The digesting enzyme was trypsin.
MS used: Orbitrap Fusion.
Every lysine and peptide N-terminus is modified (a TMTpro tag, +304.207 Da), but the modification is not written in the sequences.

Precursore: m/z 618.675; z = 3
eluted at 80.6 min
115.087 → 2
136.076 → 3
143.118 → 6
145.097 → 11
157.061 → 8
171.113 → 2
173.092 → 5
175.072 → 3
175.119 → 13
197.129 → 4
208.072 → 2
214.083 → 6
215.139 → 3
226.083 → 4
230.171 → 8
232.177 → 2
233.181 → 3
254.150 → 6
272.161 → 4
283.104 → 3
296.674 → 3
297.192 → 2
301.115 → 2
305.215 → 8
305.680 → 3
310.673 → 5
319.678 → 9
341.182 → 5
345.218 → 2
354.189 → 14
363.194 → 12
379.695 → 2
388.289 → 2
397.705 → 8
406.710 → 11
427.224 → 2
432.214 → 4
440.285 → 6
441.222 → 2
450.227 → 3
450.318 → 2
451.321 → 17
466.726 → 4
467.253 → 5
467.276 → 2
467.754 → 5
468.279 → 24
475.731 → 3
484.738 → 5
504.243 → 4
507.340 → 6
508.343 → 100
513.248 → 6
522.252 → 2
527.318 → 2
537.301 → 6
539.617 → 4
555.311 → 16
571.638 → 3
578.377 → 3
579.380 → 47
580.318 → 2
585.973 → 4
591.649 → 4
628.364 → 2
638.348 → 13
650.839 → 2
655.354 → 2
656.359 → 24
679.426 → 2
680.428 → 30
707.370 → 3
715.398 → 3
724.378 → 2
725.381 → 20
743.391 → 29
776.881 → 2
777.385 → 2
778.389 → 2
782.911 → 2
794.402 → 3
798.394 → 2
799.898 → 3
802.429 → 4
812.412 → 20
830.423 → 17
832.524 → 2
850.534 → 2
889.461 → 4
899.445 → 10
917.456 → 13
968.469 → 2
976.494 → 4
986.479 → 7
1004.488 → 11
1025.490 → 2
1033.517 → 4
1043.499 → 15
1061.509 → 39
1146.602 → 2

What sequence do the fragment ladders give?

Precursor (3+) at m/z 618.675: neutral mass 1853.003 Da.

Starting from water plus a proton (19.018), the y series reads from the C-terminus:
y1 451.321: +432.303 = K(+304.21)
y2 508.343: +57.022 = G
y3 579.380: +71.037 = A
y4 680.428: +101.048 = T
y6 850.534: +170.106 = possibly A + V, or G + L/I
From the final y ion to the whole peptide (MH+): 1003.48 = an open gap

b series, read from the N-terminus, starting from a proton (1.007):
b1 468.279: +467.272 = Y with the terminal +304.21
b2 555.311: +87.032 = S
b3 656.359: +101.048 = T
b4 743.391: +87.032 = S
b5 830.423: +87.032 = S
b6 917.456: +87.033 = S
b7 1004.488: +87.032 = S
b8 1061.509: +57.021 = G

Between the cleavages of b 1061.509 and y 680.428, by the precursor mass: 113.08 = L/I

Record: peptide YSTSSSSGLTAGK, matched; mass 1853.003 Da, calculated. Note that the steps do not separate L from I.

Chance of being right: 99%
Labelled peaks: imm. Y at 136.08 | internal GL-CO at 143.12 | internal TA-CO at 145.10 | internal SS-H2O at 157.06 | internal GL at 171.11 | internal TA at 173.09 | internal SS at 175.07 | internal LT-H2O at 197.13 | internal LT at 215.14 | internal GLT-H2O at 254.15 | internal GLT at 272.16 | whole tag at 305.22 | a1 at 440.29 | y1 at 451.32 | b1 at 468.28 | y2 at 508.34 | a2 at 527.32 | b2-H2O at 537.30 | b2 at 555.31 | y3 at 579.38 | a3 at 628.36 | b3-H2O at 638.35 | b3 at 656.36 | y4 at 680.43 | a4 at 715.40 | b4-H2O at 725.38 | b4 at 743.39 | a5 at 802.43 | b5-H2O at 812.41 | b5 at 830.42 | y6-H2O at 832.52 | y6 at 850.53 | a6 at 889.46 | b6-H2O at 899.45 | b6 at 917.46 | a7 at 976.49 | b7-H2O at 986.48 | b7 at 1004.49 | a8 at 1033.52 | b8-H2O at 1043.50 | b8 at 1061.51